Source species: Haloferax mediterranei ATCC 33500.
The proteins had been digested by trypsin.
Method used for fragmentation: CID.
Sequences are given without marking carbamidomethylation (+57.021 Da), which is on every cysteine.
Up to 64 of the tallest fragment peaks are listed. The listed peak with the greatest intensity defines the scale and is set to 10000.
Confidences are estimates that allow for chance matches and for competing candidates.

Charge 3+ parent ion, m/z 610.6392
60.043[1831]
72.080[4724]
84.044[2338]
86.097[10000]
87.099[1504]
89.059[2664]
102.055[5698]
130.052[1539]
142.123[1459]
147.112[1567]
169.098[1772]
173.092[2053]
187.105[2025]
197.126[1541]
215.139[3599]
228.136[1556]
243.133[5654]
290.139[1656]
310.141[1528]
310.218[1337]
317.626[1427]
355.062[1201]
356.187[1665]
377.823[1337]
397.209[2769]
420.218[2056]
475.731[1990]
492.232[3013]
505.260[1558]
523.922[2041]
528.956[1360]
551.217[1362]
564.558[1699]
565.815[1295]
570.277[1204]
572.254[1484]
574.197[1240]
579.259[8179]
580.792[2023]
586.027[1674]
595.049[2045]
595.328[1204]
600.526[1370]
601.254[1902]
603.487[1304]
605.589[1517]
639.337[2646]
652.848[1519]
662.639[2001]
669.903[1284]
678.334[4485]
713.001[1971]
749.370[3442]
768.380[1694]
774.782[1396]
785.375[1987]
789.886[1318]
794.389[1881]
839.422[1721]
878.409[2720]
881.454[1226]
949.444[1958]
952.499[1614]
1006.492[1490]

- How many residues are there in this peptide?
  Its length is 17 residues.

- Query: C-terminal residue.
  K, lysine.

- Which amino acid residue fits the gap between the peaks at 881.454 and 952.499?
  Delta = 71.045; match: alanine (A) (residue mass 71.037).

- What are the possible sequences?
  LEPALDELAEAVSDETK (confidence 99%)

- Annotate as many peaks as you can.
  60.043 → imm. S
72.080 → imm. V
84.044 → imm. E-H2O
86.097 → imm. L/I
87.099 → imm. L/I 13C
102.055 → imm. E
147.112 → y1
169.098 → internal-PA
215.139 → a2
243.133 → b2
290.139 → y5++
397.209 → internal-PALD
492.232 → y4
579.259 → y5
639.337 → b6
678.334 → y6
749.370 → y7
768.380 → b7
785.375 → y15-H2O++
794.389 → y15++
878.409 → y8
881.454 → b8
949.444 → y9
952.499 → b9